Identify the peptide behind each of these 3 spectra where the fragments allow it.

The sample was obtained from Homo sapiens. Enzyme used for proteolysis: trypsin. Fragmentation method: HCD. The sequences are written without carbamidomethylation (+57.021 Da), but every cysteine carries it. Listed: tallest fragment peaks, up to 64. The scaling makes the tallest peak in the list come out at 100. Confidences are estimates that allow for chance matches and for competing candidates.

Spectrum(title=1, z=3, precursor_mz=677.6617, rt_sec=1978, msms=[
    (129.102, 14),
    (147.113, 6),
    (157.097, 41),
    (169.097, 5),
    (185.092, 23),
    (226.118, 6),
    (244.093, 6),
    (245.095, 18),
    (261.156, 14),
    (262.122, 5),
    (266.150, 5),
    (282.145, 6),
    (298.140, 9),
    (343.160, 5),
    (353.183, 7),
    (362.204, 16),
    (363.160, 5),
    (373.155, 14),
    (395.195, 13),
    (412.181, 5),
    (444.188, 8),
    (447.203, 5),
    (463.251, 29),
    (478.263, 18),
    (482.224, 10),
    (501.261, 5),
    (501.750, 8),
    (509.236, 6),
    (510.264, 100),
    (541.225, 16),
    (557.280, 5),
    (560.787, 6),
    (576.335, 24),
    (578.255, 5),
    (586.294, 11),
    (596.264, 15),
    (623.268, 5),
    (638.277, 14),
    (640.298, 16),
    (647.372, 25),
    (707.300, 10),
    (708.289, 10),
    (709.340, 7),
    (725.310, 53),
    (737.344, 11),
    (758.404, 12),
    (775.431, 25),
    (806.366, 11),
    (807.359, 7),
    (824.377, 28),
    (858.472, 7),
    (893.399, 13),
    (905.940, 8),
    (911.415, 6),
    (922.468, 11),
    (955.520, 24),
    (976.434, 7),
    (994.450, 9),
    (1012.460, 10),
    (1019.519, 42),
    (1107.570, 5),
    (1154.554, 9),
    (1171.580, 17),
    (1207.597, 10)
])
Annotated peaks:
y1 +K: 147.11
y2 +N: 261.16
y3 +T: 362.20
y4 +T: 463.25
y5 +L: 576.34
y6 +A: 647.37
y7 +Q: 775.43
y8 +M[+15.9949]: 922.47
y9 +P: 1019.52
y9²⁺: 510.26
y10²⁺ +T: 560.79
y11 +S: 1207.60
b2 +SP: 185.09
b3 +P: 282.15
b4 +A: 353.18
b5 +E: 482.22
b6 +N: 596.26
b7 +E: 725.31
b8 +V: 824.38
b9 +S: 911.42
b10 +T: 1012.46
y1-H2O: 129.10
y7-NH3: 758.40
y8-CH4SO: 858.47
y9-CH4SO: 955.52
y9-CH4SO²⁺: 478.26
y9-H2O²⁺: 501.26
y9-NH3²⁺: 501.75
b6-H2O: 578.26
b7-H2O: 707.30
b7-NH3: 708.29
b8-H2O: 806.37
b8-NH3: 807.36
b9-H2O: 893.40
b10-H2O: 994.45
a2: 157.10
internal-PA: 169.10
internal-EN: 244.09
internal-PM[+15.9949]: 245.10
internal-PPA: 266.15
internal-PAE: 298.14
internal-NEV: 343.16
internal-PM[+15.9949]Q: 373.16
internal-PPAE: 395.20
internal-PAEN: 412.18
internal-PM[+15.9949]QA: 444.19
internal-PPAEN: 509.24
internal-PAENE: 541.23
internal-PPAENE: 638.28
internal-PAENEV: 640.30
Proposed peptides:
  SPPAENEVSTPM[+15.9949]QALTTNK (confidence 98%)
Calculated monoisotopic mass: 2029.9626 Da
Backbone bonds with an ion: 17 of 18
Residues whose order the peaks leave open: S1-P2

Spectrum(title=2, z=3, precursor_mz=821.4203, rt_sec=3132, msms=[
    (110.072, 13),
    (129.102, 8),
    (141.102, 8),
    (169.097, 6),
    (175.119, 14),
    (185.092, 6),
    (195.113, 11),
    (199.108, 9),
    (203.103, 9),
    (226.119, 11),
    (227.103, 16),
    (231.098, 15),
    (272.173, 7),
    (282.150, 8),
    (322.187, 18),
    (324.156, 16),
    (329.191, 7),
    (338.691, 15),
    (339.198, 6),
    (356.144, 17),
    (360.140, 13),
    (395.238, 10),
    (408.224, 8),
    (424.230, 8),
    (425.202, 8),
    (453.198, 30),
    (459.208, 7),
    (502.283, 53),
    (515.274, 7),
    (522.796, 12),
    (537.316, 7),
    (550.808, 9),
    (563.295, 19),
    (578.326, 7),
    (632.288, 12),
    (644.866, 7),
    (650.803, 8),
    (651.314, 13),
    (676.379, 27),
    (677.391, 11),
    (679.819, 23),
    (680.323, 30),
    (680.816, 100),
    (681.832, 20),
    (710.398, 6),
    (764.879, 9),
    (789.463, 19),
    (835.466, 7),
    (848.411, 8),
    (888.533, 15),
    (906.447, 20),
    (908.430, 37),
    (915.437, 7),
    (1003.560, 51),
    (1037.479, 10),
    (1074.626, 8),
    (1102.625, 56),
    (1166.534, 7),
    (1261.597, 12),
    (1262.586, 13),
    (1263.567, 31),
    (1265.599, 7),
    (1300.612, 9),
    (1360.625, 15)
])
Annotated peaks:
y1 +R: 175.12
y2 +F: 322.19
y7: 908.43
y8 +E: 1037.48
y10 +PE: 1263.57
y10²⁺: 632.29
y11 +P: 1360.63
y11²⁺: 680.82
b2 +PA: 169.10
b3 +G: 226.12
b6 +TVH: 563.30
b6²⁺: 282.15
b7 +L: 676.38
b7²⁺: 338.69
b8 +L: 789.46
b8²⁺: 395.24
b9 +V: 888.53
b10 +D: 1003.56
b10²⁺: 502.28
b11 +V: 1102.63
b5-H2O: 408.22
a2: 141.10
a11: 1074.63
internal-PP: 195.11
internal-PE-CO: 199.11
internal-PE: 227.10
internal-PPE: 324.16
internal-PEE: 356.14
internal-PPEE: 453.20
H immonium: 110.07
Proposed peptides:
  PAGTVHLLVDVPPEEPQ[+0.9840]LSCFR (confidence 99%)
Calculated monoisotopic mass: 2461.2311 Da
Backbone bonds with an ion: 13 of 21
Residues whose order the peaks leave open: P1-A2, T4-H6, P13-E14, P16-C20

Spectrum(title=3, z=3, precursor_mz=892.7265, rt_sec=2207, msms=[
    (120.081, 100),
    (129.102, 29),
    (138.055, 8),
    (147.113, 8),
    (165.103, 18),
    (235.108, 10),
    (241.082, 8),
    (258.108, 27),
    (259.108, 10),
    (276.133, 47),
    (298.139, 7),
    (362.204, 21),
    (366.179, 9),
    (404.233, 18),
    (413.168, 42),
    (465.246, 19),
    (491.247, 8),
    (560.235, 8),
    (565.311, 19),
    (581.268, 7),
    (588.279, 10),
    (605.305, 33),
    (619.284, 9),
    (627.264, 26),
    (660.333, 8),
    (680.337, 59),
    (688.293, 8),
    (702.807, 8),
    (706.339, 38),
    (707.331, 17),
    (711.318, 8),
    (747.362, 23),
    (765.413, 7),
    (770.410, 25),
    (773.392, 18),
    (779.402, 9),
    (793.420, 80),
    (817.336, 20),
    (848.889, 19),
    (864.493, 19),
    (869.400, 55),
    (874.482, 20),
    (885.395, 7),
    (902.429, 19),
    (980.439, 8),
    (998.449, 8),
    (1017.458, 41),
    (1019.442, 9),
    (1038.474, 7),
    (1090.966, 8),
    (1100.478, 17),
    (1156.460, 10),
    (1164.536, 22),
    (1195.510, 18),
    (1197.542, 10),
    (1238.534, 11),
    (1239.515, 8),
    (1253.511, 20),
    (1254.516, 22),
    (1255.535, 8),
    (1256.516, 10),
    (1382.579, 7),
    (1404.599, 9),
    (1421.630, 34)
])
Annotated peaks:
y1 +K: 147.11
y3 +SQ: 362.20
y4 +E: 491.25
y6 +SQ: 706.34
y7 +Y: 869.40
y8 +Q[+0.9840]: 998.45
y10 +PC: 1255.54
b3 +KFQ: 404.23
b5 +NS: 605.31
b7 +PA: 773.39
b8 +E: 902.43
b9 +D: 1017.46
b10 +F: 1164.54
b12 +QE: 1421.63
b12²⁺: 711.32
y1-H2O: 129.10
y8-H2O: 980.44
b5-NH3: 588.28
b8-NH3: 885.40
b12-NH3: 1404.60
b12-NH3²⁺: 702.81
b21-H2O²⁺: 1256.52
internal-PAE: 298.14
internal-PAED: 413.17
internal-PAEDF: 560.24
internal-PAEDFQ: 688.29
F immonium: 120.08
Proposed peptides:
  KFQNSPAEDFQEPCQ[+0.9840]YSQESQK (confidence 75%)
  KFQNSPAEDFQEPCQYSQESQK with an M+1 precursor (confidence 25%)
Deamidation and a 13C precursor both add about 1 Da.